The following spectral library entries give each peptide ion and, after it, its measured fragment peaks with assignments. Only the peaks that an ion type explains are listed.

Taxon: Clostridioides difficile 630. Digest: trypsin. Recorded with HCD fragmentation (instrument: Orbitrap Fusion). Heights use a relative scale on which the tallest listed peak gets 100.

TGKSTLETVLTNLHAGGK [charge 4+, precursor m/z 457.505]
```
797.429:100 = y8
173.128:82 = internal TV-28
696.380:60 = y7
469.253:44 = y5
399.218:38 = y8^2
332.192:36 = y4
186.124:35 = y2-18
582.337:34 = y6
910.508:33 = y9
204.133:31 = y2
588.334:30 = b6
187.143:24 = internal TL-28
800.416:23 = b8-18
201.123:23 = internal TV
261.154:20 = y3
717.381:19 = b7
215.139:18 = internal TL
475.252:16 = b5
455.758:16 = y9^2
216.098:15 = internal TN
209.103:15 = internal HA
428.250:13 = internal VLTN
390.710:12 = y8-17^2
```
Probability: 99%